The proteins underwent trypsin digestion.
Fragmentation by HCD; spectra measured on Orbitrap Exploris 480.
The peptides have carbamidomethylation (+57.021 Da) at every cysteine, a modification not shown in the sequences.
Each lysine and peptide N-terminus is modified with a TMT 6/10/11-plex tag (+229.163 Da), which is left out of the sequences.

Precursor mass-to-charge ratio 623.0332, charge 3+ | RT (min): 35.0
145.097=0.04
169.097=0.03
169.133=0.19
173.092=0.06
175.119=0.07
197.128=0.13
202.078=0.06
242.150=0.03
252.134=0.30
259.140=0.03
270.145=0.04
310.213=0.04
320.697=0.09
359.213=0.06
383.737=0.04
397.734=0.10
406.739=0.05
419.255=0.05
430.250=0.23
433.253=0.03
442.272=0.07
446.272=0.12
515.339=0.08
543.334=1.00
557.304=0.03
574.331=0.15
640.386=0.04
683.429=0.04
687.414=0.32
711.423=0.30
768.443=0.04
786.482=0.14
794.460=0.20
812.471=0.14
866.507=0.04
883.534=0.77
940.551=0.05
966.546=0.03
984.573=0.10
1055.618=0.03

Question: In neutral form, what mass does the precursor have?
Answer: Computed: 1866.078 Da. Method: (m/z − 1.00728) × 3.

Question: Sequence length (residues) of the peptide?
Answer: Residue count: 16.

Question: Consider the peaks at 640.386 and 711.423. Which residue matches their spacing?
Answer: Measured gap 71.037 versus residue mass 71.037: a match to alanine (A).

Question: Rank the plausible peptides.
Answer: EALPATATPVLQGITR (almost certain)

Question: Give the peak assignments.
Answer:
  145.097 internal-AT-CO
  169.097 internal-PA
  169.133 internal-PV-CO
  173.092 internal-AT
  175.119 y1
  197.128 internal-PV
  242.150 internal-LQ
  252.134 internal-PAT-H2O
  259.140 y2-NH3
  270.145 internal-PAT
  310.213 internal-PVL
  359.213 b1
  430.250 b2
  442.272 y8++
  446.272 y4
  515.339 a3
  543.334 b3
  557.304 y5-NH3
  574.331 y5
  640.386 b4
  683.429 a5
  687.414 y6
  711.423 b5
  786.482 y7
  794.460 b6-H2O
  812.471 b6
  866.507 y8-NH3
  883.534 y8
  966.546 b8-H2O
  1055.618 y10

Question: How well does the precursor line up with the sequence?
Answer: Calc. m/z 623.0332, error 0.0 ppm.

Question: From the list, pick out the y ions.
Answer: y1, y4, y5, y6, y7, y8 and y10.

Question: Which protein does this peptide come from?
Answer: DNA-directed RNA polymerase subunit beta' (rpoC, A0A1N7LHK4, Chryseobacterium gambrini), residues 1336 to 1351; it is shared, with other genes numbering 1.